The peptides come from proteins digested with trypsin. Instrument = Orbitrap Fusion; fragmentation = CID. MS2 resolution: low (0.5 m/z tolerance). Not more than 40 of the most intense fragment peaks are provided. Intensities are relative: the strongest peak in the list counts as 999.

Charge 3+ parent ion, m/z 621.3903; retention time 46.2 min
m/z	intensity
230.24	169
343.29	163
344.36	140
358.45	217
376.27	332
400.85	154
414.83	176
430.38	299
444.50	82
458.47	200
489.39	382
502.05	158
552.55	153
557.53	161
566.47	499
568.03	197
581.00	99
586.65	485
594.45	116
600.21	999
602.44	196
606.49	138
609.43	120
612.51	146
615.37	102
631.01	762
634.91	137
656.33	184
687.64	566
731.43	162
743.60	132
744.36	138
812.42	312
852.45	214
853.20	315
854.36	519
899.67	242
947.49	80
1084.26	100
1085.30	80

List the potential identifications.
[+229.1629]-K[+229.1629]GAISSEEIIK[+229.1629] [firm]

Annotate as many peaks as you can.
358.45: b3++, 376.27: y1, 414.83: b4++, 458.47: b5++, 489.39: y2, 502.05: b6++, 557.53: b7-H2O++, 566.47: b7++, 602.44: y3, 615.37: precursor-H2O+++, 631.01: b8++, 687.64: b9++, 731.43: y4, 744.36: b10++, 947.49: y6